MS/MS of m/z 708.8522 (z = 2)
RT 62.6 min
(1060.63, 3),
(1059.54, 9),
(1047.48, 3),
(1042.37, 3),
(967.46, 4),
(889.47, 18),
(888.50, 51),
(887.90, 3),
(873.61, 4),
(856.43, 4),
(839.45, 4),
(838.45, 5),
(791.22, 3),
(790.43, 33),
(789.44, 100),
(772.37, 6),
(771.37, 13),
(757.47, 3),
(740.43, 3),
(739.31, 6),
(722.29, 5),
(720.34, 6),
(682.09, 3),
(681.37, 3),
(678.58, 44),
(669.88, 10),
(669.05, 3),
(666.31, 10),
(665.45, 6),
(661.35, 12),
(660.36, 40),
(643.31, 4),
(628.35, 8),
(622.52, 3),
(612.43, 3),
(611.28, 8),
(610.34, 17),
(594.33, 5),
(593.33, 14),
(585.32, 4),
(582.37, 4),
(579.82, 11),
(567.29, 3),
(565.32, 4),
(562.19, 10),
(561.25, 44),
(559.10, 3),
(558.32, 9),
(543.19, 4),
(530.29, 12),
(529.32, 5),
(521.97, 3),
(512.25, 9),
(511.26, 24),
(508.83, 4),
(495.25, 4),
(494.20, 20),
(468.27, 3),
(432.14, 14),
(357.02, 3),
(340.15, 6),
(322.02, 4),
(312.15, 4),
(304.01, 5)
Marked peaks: y3 432.14; y4 561.25; y5 660.36; y6 789.44; y7 888.50; y8 1059.54; y8++ 530.29; y9++ 579.82; b4 529.32; b5 628.35; b6 757.47; b7 856.43; y4-H2O 543.19; y5-NH3 643.31; y6-H2O 771.37; b3-H2O 340.15; b4-H2O 511.26; b5-H2O 610.34; b6-H2O 739.31; b7-H2O 838.45; b8-H2O 967.46; y4 isotope 562.19; y5 isotope 661.35; y6 isotope 790.43; y7 isotope 889.47; y8 isotope 1060.63
Peptide call: EEVK(+43.01)VEVEQER
Match probability: 90%
Elemental formula: C58H97N17O24 | Precursor error: +0.4 ppm | Intensity explained: 66% | Backbone bonds with an ion: 7 of 10 | Neutral mass: 1415.690 Da | Stretches of unproven order: Q9-R11

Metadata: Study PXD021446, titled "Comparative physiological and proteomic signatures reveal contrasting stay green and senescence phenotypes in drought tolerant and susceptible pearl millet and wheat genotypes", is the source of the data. Organisms in this study: Triticum aestivum and [Pennisetum] glaucum subsp. monodii. Sample conditions: extract: total protein, SDS-PAGE pre-fractionated, in-gel tryptic digest. Digestion of the proteins employed trypsin. MS instrument: LTQ Orbitrap Elite | fragmentation: CID. Fragment masses are of low resolution, good to about 0.5 m/z.